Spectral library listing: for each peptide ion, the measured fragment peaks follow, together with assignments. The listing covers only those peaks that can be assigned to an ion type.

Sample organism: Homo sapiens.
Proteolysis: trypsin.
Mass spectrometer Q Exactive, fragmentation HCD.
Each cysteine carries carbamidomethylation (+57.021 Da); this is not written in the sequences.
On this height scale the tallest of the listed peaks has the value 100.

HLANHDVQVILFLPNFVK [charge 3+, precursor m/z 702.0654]
1. (110.072,45) [imm H]
2. (120.082,74) [imm F]
3. (129.103,34) [y(1)-18]
4. (147.114,18) [y(1)]
5. (211.147,10) [int. LP]
6. (212.106,10) [int. PN]
7. (223.157,12) [a(2)]
8. (247.146,22) [int. FV]
9. (261.162,15) [int. LF]
10. (343.163,15) [int. DVQ]
11. (344.666,48) [b(6)(2+)]
12. (394.199,29) [b(7)(2+)]
13. (458.228,100) [b(8)(2+)]
14. (507.766,51) [b(9)(2+)]
15. (564.305,22) [b(10)(2+)]
16. (604.349,63) [y(5)]
17. (717.440,13) [y(6)]
18. (787.395,21) [b(7)]
19. (864.498,27) [y(7)]
20. (977.584,33) [y(8)]
21. (1014.521,19) [b(9)]
22. (1015.523,20) [b(9) iso1]
23. (1090.671,28) [y(9)]
Certainty: 99%

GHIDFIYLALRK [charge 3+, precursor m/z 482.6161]
1. (120.081,100) [imm F]
2. (129.103,20) [y(1)-18]
3. (136.077,91) [imm Y]
4. (167.094,16) [a(2)]
5. (195.090,24) [b(2)]
6. (423.199,21) [b(4)]
7. (487.341,70) [y(4)]
8. (570.270,47) [b(5)]
9. (600.417,38) [y(5)]
10. (683.357,37) [b(6)]
11. (763.488,35) [y(6)]
Certainty: 99%